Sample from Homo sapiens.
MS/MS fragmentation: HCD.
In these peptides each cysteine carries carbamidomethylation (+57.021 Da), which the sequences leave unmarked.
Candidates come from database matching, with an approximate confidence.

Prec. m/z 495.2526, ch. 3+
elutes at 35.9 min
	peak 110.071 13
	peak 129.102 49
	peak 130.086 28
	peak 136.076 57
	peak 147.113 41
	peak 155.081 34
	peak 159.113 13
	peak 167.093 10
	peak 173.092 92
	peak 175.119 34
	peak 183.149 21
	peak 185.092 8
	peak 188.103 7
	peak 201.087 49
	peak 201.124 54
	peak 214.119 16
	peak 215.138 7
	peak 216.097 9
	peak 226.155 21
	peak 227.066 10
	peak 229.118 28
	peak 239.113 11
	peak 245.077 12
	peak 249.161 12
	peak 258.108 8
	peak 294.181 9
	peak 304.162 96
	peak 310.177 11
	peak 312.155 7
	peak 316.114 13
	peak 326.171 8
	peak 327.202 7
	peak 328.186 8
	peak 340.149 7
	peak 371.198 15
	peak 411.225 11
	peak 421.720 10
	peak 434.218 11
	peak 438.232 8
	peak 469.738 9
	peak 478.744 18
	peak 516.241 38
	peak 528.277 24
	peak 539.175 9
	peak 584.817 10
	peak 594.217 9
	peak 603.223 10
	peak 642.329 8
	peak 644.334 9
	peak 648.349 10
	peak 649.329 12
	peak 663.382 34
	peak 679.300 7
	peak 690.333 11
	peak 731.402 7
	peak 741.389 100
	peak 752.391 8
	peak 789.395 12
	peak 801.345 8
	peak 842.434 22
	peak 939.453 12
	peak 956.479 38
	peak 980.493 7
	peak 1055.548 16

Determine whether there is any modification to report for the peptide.
No, nothing to report.

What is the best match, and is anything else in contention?
AEDIVNTPKPDER
Certainty: 0.99

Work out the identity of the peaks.
- 175.12: y1
- 304.16: y2
- 516.24: y4
- 644.33: y5
- 741.39: y6
- 371.20: y6²⁺
- 842.43: y7
- 421.72: y7²⁺
- 956.48: y8
- 478.74: y8²⁺
- 1055.55: y9
- 584.82: y10²⁺
- 642.33: y11²⁺
- 201.09: b2
- 316.11: b3
- 939.45: y8-NH3
- 469.74: y8-H2O²⁺
- 173.09: a2
- 188.10: internal NT-CO
- 201.12: internal DI-CO
- 214.12: internal VN
- 216.10: internal NT
- 226.16: internal PK
- 227.07: internal ED-H2O
- 229.12: internal DI
- 245.08: internal ED
- 327.20: internal IVN
- 328.19: internal DIV
- 438.23: internal PKPD

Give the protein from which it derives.
Alpha-actinin-2 (ACTN2, P35609), residues 231 to 243.

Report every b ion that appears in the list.
b2 and b3.

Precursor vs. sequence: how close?
A theoretical m/z of 495.2511 puts the error at +3.1 ppm.

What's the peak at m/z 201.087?
Identity of m/z 201.087: b2 - the first 2 residues (AE), charge 1+.